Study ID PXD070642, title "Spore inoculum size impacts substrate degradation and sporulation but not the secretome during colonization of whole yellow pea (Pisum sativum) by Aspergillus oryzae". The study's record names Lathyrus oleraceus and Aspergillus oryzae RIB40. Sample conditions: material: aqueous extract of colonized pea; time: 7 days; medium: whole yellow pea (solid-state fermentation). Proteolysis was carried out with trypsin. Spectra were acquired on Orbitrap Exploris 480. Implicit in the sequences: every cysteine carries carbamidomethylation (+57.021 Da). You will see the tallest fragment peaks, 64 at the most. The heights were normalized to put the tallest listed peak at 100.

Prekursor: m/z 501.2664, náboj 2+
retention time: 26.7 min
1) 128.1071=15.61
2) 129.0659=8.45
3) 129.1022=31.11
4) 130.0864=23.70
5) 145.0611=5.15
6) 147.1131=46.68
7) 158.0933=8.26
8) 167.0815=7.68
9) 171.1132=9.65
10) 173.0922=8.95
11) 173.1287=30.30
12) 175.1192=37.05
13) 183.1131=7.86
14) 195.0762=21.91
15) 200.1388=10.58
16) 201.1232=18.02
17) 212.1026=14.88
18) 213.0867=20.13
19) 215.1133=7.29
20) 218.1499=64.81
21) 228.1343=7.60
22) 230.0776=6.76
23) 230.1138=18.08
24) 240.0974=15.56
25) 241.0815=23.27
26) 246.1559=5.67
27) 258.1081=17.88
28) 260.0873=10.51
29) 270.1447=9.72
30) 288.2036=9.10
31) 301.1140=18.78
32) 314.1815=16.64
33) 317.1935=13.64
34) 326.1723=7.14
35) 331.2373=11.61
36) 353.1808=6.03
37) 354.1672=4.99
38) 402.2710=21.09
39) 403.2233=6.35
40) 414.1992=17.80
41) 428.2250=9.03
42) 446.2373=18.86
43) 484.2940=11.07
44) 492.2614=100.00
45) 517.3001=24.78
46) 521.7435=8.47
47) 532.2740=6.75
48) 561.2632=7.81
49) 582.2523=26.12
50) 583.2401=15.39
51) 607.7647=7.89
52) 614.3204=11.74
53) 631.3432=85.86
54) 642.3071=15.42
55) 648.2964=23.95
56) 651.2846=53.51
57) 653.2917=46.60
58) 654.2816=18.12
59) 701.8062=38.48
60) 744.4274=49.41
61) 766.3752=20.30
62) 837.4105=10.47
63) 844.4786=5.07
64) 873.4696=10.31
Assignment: QEINDAIAK (99%)
Formula: C42H72N12O16; Calculated mass: 1000.5189 Da; Error: -0.7 ppm; Share of listed intensity explained: 62%; Bond coverage: 8 of 8; Protein: DNA, SC005 (AO090005000241, Q2USY4); Protein's organism: Aspergillus oryzae; Precursor neutral mass: 1000.518 Da; Order not fixed by the main ion series: none
Peak identities: y1-H2O 129.1022, y1-NH3 130.0864, y1 147.1131, y2-H2O 200.1388, y2-NH3 201.1232, y2 218.1499, int(IN) 228.1343, int(ND) 230.0776, a2 230.1138, b2-H2O 240.0974, b2-NH3 241.0815, b2 258.1081, int(NDA) 301.1140, y3 331.2373, b3-H2O 353.1808, b3-NH3 354.1672, y4 402.2710, int(INDA) 414.1992, precursor-H2O 2+ 492.2614, y5 517.3001, b5-H2O 582.2523, b5-NH3 583.2401, y6-NH3 614.3204, y6 631.3432, b6-H2O 653.2917, b6-NH3 654.2816, y7 744.4274, b7-H2O 766.3752, b8-H2O 837.4105, y8 873.4696